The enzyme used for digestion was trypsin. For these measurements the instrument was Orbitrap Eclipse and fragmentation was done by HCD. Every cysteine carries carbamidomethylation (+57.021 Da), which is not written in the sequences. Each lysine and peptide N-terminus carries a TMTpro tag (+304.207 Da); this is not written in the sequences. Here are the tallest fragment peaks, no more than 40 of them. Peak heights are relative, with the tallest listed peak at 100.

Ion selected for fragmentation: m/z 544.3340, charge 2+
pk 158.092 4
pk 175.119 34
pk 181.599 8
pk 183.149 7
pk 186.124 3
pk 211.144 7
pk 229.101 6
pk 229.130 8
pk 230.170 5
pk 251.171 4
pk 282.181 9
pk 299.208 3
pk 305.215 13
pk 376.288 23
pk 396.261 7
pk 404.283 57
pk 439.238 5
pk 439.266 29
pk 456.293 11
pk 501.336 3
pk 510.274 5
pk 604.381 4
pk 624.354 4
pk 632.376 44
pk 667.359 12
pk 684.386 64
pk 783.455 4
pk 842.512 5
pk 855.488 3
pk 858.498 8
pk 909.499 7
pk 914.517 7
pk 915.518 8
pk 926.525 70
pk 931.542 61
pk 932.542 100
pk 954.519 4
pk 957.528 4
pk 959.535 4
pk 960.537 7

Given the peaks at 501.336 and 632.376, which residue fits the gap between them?
A gap of 131.040 fits methionine (M), residue mass 131.040.

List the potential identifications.
VPMPLAR [near certain]

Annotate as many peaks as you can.
y1-NH3 at 158.092, y1 at 175.119, int(PL-CO) at 183.149, int(PL) at 211.144, int(PM) at 229.101, y2-NH3 at 229.130, int(PLA) at 282.181, cleaved tag at 305.215, a1 at 376.288, b1 at 404.283, int(PMPL) at 439.238, y4-NH3 at 439.266, y4 at 456.293, b2 at 501.336, int(PMPLA) at 510.274, a3 at 604.381, b3 at 632.376, y6-NH3 at 667.359, y6 at 684.386, b5 at 842.512

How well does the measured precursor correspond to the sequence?
Computed m/z 544.3345, giving -0.9 ppm error.

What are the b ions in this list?
b1, b2, b3 and b5.

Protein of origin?
Cytochrome P450 4A10 (Cyp4a10, O88833), residues 486 to 492.